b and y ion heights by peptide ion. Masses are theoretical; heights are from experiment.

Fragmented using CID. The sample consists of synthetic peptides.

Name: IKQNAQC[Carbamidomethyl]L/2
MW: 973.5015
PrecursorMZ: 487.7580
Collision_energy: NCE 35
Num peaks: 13
242.1863 288 b(2)
292.1326 999 y(2)
342.1954 76 b(6) 2+
370.2449 197 b(3)
420.1911 469 y(3)
422.2107 605 b(7) 2+
431.2160 772 y(7) 2+
555.3250 409 b(5)
605.2712 182 y(5)
683.3835 802 b(6)
733.3298 605 y(6)
843.4141 136 b(7)
861.4247 151 y(7)

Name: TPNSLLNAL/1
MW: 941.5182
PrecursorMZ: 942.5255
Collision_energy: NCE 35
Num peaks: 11
313.1506 10 b(3)
400.1827 40 b(4)
430.2660 30 y(4)
513.2667 220 b(5)
543.3501 30 y(5)
626.3508 310 b(6)
630.3821 40 y(6)
740.3937 340 b(7)
744.4250 70 y(7)
811.4308 999 b(8)
841.4778 40 y(8)

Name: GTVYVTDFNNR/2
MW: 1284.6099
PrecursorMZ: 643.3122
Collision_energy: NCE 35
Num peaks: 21
258.1448 50 b(3)
289.1619 50 y(2)
383.6776 30 y(6) 2+
403.2048 220 y(3)
421.2082 110 b(4)
433.2118 20 y(7) 2+
514.7434 160 y(8) 2+
520.2766 460 b(5)
550.2732 270 y(4)
564.2776 290 y(9) 2+
614.8015 50 y(10) 2+
621.3243 410 b(6)
665.3002 310 y(5)
736.3512 90 b(7)
766.3478 999 y(6)
865.4163 450 y(7)
883.4196 100 b(8)
997.4625 30 b(9)
1028.4796 310 y(8)
1111.5055 20 b(10)
1127.5480 20 y(9)

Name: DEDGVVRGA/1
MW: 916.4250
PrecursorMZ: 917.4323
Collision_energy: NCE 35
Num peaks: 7
417.1252 10 b(4)
516.1936 30 b(5)
558.3358 999 y(6)
673.3628 260 y(7)
771.3632 120 b(7)
802.4053 729 y(8)
828.3846 40 b(8)

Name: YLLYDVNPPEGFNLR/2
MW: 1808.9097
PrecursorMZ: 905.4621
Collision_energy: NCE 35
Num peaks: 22
277.1547 20 b(2)
390.2387 20 b(3)
402.2459 20 y(3)
465.2456 20 y(8) 2+
553.3021 30 b(4)
606.3358 70 y(5)
668.3290 50 b(5)
710.8464 40 y(12) 2+
735.3784 10 y(6)
767.3974 200 b(6)
832.4312 70 y(7)
881.4404 260 b(7)
929.4839 999 y(8)
978.4931 30 b(8)
1043.5269 350 y(9)
1142.5953 60 y(10)
1204.5885 30 b(10)
1257.6222 120 y(11)
1408.6783 20 b(12)
1420.6855 70 y(12)
1533.7697 30 y(13)
1635.8053 20 b(14)

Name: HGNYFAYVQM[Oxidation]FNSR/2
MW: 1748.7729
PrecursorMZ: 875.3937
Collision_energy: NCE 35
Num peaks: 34
262.1510 57 y(2)
309.1306 86 b(3)
376.1939 114 y(3)
427.1850 43 b(7) 2+
449.2160 14 y(7) 2+
472.1939 314 b(4)
523.2623 285 y(4)
530.7477 43 y(8) 2+
614.2662 57 b(10) 2+
619.2623 714 b(5)
639.8004 157 y(10) 2+
670.2977 342 y(5)
687.8004 57 b(11) 2+
690.2994 714 b(6)
721.3321 43 y(11) 2+
744.8219 71 b(12) 2+
778.3536 71 y(12) 2+
788.3379 57 b(13) 2+
798.3563 885 y(6)
806.8643 86 y(13) 2+
853.3628 956 b(7)
897.4247 728 y(7)
952.4312 799 b(8)
1060.4880 999 y(8)
1080.4897 328 b(9)
1131.5251 956 y(9)
1227.5251 157 b(10)
1278.5936 742 y(10)
1374.5936 100 b(11)
1441.6569 357 y(11)
1488.6365 43 b(12)
1555.6998 542 y(12)
1575.6686 71 b(13)
1612.7213 128 y(13)

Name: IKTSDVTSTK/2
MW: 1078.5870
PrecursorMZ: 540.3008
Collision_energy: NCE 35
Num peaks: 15
242.1863 170 b(2)
325.6714 20 y(6) 2+
335.1925 20 y(3)
343.2340 40 b(3)
436.2402 30 y(4)
467.2480 40 b(9) 2+
483.7588 300 y(9) 2+
535.3086 20 y(5)
644.3614 40 b(6)
650.3356 20 y(6)
737.3676 170 y(7)
745.4091 10 b(7)
832.4411 10 b(8)
838.4153 999 y(8)
933.4888 20 b(9)

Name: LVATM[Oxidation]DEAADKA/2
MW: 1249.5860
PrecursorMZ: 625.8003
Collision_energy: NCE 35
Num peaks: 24
213.1598 150 b(2)
218.1499 50 y(2)
284.1969 70 b(3)
333.1768 100 y(3)
385.2445 20 b(4)
404.2140 100 y(4)
433.6816 30 y(8) 2+
475.2511 110 y(5)
484.2055 40 y(9) 2+
519.7241 400 y(10) 2+
532.2800 50 b(5)
569.2582 50 y(11) 2+
581.2764 80 b(11) 2+
604.2937 90 y(6)
647.3069 50 b(6)
719.3206 120 y(7)
776.3495 70 b(7)
847.3866 100 b(8)
866.3560 150 y(8)
918.4237 140 b(9)
967.4037 330 y(9)
1033.4507 320 b(10)
1038.4408 999 y(10)
1137.5093 20 y(11)